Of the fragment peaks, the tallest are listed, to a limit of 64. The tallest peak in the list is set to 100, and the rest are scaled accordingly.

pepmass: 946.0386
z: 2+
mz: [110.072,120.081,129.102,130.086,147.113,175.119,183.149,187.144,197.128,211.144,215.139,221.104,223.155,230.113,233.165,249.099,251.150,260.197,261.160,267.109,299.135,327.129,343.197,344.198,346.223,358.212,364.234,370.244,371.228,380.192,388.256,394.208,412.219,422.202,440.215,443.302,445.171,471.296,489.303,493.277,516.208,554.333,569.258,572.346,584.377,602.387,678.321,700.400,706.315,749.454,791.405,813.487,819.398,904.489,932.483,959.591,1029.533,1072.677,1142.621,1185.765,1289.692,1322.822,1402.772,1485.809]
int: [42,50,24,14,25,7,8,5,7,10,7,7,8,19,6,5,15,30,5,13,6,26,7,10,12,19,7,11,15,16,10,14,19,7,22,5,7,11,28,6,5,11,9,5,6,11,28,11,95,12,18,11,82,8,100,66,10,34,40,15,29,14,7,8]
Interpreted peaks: b(8) 932.483; b(6) 706.315; b(7) 819.398; y(8) 959.591; immonium F 120.081; immonium H 110.072; b(10) 1142.621; y(9) 1072.677; y(2) 260.197; b(11) 1289.692; y(4) 489.303; a(6) 678.321; b(3) 327.129; y(1) 147.113; y(1)-H2O 129.102; b(4) 440.215; internal-PLF 358.212; a(4) 412.219; internal-TQ 230.113; a(7) 791.405; internal-IEH 380.192; internal-HL 251.150; y(10) 1185.765; y(3)-NH3 371.228; y(1)-NH3 130.086; y(11) 1322.822; internal-EH 267.109; y(6) 749.454; y(4)-H2O 471.296; y(3)-H2O 370.244; y(5) 602.387; internal-PLFLTQ 700.400; b(9) 1029.533; y(3) 388.256; internal-LP 211.144; b(5) 569.258; b(13)-H2O 1485.809; internal-LP-CO 183.149; internal-HL-CO 223.155; a(8) 904.489; b(4)-H2O 422.202; internal-TI-H2O 197.128; b(12) 1402.772; internal-HLL 364.234; internal-LTQ 343.197; internal-TI 215.139; y(5)-H2O 584.377; internal-IEHL 493.277; internal-LF-CO 233.165; a(3) 299.135; internal-LF 261.160; internal-TI-CO 187.144; internal-EH-H2O 249.099; internal-PLFLT 572.346
Candidates, best first:
* [Gln->pyro-Glu]-QNTIEHLLPLFLTQLK (0.99)
Modifications: cyclisation to pyroglutamate on the N-terminus; Molecular formula: C89H143N21O24; Theoretical neutral mass: 1890.0615 Da; Precursor mass error: +0.6 ppm; Share of listed intensity explained: 93%; Neutral mass: 1890.063 Da; Stretches of unproven order: Q1-T3

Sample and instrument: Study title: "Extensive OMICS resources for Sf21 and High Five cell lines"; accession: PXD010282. The study's record names Spodoptera frugiperda and Trichoplusia ni. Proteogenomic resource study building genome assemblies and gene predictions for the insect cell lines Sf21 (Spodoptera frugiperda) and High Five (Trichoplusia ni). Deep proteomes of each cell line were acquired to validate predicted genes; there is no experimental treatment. The sample: strain: Sf21; material: cells; extract: tryptic peptides, high pH reversed-phase prefractionated; method: MaxQuant Andromeda peak list, HCD FTMS. Protein digestion was performed with trypsin. Note that fragments of known charge are reported as if singly charged.